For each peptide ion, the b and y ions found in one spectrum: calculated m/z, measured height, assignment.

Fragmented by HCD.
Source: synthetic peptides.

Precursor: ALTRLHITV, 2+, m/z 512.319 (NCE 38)
MZ 110.071 rel 12 id immonium H
MZ 118.086 rel 4 id y1
MZ 185.128 rel 5 id b2
MZ 219.134 rel 25 id y2
MZ 346.714 rel 35 id b6²⁺
MZ 403.256 rel 4 id b7²⁺
MZ 442.277 rel 17 id b4
MZ 453.780 rel 4 id b8²⁺
MZ 555.361 rel 15 id b5
MZ 692.420 rel 100 id b6
MZ 738.462 rel 1 id y6
MZ 805.504 rel 5 id b7
MZ 839.510 rel 8 id y7

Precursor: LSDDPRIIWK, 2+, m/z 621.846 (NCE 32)
MZ 147.113 rel 28 id y1
MZ 201.123 rel 18 id b2
MZ 333.192 rel 32 id y2
MZ 399.211 rel 3 id b7²⁺
MZ 406.761 rel 74 id y6²⁺
MZ 431.177 rel 19 id b4
MZ 446.276 rel 3 id y3
MZ 455.753 rel 1 id b8²⁺
MZ 464.274 rel 4 id y7²⁺
MZ 521.788 rel 3 id y8²⁺
MZ 548.793 rel 2 id b9²⁺
MZ 559.360 rel 1 id y4
MZ 565.304 rel 22 id y9²⁺
MZ 684.331 rel 4 id b6
MZ 715.461 rel 1 id y5
MZ 797.415 rel 15 id b7
MZ 812.514 rel 100 id y6
MZ 910.499 rel 43 id b8
MZ 927.541 rel 3 id y7
MZ 1042.568 rel 8 id y8
MZ 1096.579 rel 17 id b9
MZ 1129.600 rel 17 id y9

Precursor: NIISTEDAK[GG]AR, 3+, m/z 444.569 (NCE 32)
MZ 175.119 rel 25 id y1
MZ 228.134 rel 41 id b2
MZ 246.156 rel 44 id y2
MZ 280.169 rel 7 id y4²⁺
MZ 341.218 rel 9 id b3
MZ 402.204 rel 6 id y6²⁺
MZ 452.728 rel 6 id y7²⁺
MZ 488.294 rel 42 id y3
MZ 496.244 rel 14 id y8²⁺
MZ 559.331 rel 63 id y4
MZ 674.358 rel 100 id y5
MZ 803.401 rel 63 id y6
MZ 904.448 rel 49 id y7
MZ 991.480 rel 74 id y8

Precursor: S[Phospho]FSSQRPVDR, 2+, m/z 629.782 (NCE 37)
MZ 175.119 rel 100 id y1
MZ 290.146 rel 5 id y2
MZ 321.688 rel 3 id y5²⁺
MZ 385.717 rel 4 id y6²⁺
MZ 429.233 rel 10 id y7²⁺
MZ 472.749 rel 13 id y8²⁺
MZ 486.267 rel 50 id y4
MZ 546.283 rel 97 id y9²⁺

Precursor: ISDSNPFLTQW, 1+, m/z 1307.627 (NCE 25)
MZ 333.156 rel 3 id y2
MZ 434.203 rel 3 id y3
MZ 517.225 rel 9 id b5
MZ 547.287 rel 4 id y4
MZ 614.278 rel 5 id b6
MZ 761.346 rel 44 id b7
MZ 791.409 rel 100 id y6
MZ 874.430 rel 60 id b8
MZ 905.452 rel 6 id y7
MZ 975.478 rel 27 id b9
MZ 992.484 rel 7 id y8
MZ 1103.537 rel 32 id b10

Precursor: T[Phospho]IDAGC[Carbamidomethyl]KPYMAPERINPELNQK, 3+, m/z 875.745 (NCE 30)
MZ 147.113 rel 11 id y1
MZ 275.171 rel 6 id y2
MZ 389.214 rel 10 id y3
MZ 502.298 rel 13 id y4
MZ 669.362 rel 12 id y11²⁺
MZ 704.881 rel 10 id y12²⁺
MZ 728.394 rel 11 id y6
MZ 900.459 rel 100 id y15²⁺
MZ 964.507 rel 16 id y16²⁺
MZ 1044.522 rel 15 id y17²⁺
MZ 1073.033 rel 21 id y18²⁺
MZ 1108.551 rel 26 id y19²⁺
MZ 1166.065 rel 24 id y20²⁺

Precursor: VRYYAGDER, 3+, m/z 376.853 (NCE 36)
MZ 175.119 rel 56 id y1
MZ 210.098 rel 3 id y3²⁺
MZ 256.177 rel 60 id b2
MZ 304.162 rel 100 id y2
MZ 419.188 rel 14 id y3
MZ 419.240 rel 35 id b3
MZ 476.210 rel 64 id y4
MZ 547.247 rel 23 id y5
MZ 582.303 rel 28 id b4
MZ 653.341 rel 1 id b5
MZ 710.310 rel 1 id y6

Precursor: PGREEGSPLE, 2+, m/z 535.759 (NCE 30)
MZ 148.060 rel 30 id y1
MZ 261.145 rel 6 id y2
MZ 357.164 rel 13 id b7²⁺
MZ 358.197 rel 41 id y3
MZ 405.691 rel 100 id b8²⁺
MZ 445.229 rel 5 id y4
MZ 462.233 rel 31 id b9²⁺
MZ 569.268 rel 6 id b5
MZ 626.289 rel 8 id b6
MZ 713.321 rel 67 id b7
MZ 923.458 rel 29 id b9
MZ 973.458 rel 3 id y9

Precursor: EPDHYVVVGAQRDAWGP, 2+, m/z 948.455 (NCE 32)
MZ 173.092 rel 16 id y2
MZ 479.188 rel 17 id b4
MZ 642.252 rel 28 id b5
MZ 741.320 rel 28 id b6
MZ 777.894 rel 20 id y14²⁺
MZ 840.389 rel 12 id b7
MZ 900.432 rel 21 id y8
MZ 939.457 rel 42 id b8
MZ 957.454 rel 100 id y9
MZ 1056.522 rel 61 id y10
MZ 1155.591 rel 96 id y11
MZ 1254.659 rel 63 id y12
MZ 1417.722 rel 30 id y13

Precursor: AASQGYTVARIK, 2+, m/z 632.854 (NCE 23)
MZ 143.081 rel 11 id b2
MZ 147.113 rel 8 id y1
MZ 230.114 rel 5 id b3
MZ 260.197 rel 7 id y2
MZ 358.172 rel 7 id b4
MZ 415.194 rel 7 id b5
MZ 416.298 rel 11 id y3
MZ 454.272 rel 3 id y8²⁺
MZ 487.335 rel 20 id y4
MZ 503.259 rel 9 id b10²⁺
MZ 518.301 rel 24 id y9²⁺
MZ 559.801 rel 4 id b11²⁺
MZ 561.817 rel 100 id y10²⁺
MZ 578.257 rel 5 id b6
MZ 586.404 rel 16 id y5
MZ 597.336 rel 18 id y11²⁺
MZ 679.305 rel 3 id b7
MZ 687.451 rel 39 id y6
MZ 778.373 rel 1 id b8
MZ 849.410 rel 1 id b9
MZ 850.515 rel 22 id y7
MZ 907.536 rel 57 id y8
MZ 1005.511 rel 7 id b10
MZ 1035.595 rel 8 id y9
MZ 1118.595 rel 8 id b11
MZ 1122.627 rel 7 id y10